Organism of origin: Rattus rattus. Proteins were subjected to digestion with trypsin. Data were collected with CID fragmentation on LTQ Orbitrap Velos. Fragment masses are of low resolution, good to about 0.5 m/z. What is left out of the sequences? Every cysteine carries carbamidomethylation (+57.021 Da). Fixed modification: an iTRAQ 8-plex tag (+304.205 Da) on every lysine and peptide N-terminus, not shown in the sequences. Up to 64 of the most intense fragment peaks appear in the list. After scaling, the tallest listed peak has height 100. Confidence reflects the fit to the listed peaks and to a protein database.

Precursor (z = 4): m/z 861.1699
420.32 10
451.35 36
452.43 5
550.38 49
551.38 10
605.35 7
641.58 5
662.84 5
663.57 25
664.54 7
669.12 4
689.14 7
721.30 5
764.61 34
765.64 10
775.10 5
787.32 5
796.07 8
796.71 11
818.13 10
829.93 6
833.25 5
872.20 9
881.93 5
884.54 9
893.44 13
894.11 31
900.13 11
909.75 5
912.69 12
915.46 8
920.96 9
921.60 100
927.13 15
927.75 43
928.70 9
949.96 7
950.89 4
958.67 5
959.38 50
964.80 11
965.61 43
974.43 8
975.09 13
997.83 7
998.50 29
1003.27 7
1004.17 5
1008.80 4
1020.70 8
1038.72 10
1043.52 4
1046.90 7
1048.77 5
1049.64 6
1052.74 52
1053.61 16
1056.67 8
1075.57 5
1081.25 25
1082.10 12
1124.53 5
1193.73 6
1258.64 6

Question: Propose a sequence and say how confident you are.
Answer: DGQPCM(ox)DHDRQTGEGVGPQEYTLVK
Confidence in the match: almost certain, 99%

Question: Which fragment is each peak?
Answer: 420.32 b1, 451.35 y1, 452.43 y1 M+1, 550.38 y2, 551.38 y2 M+1, 605.35 b3, 641.58 y8(2+), 663.57 y3, 664.54 y3 M+1, 764.61 y4, 765.64 y4 M+1, 796.07 b19(3+), 893.44 b21(3+), 927.13 b22(3+), 927.75 y5, 928.70 y5 M+1, 965.61 b14-H2O(2+), 974.43 b14(2+), 1038.72 y6-H2O, 1043.52 b16-H2O(2+), 1052.74 b16(2+), 1056.67 y6, 1081.25 b17(2+), 1124.53 b7, 1193.73 b19(2+)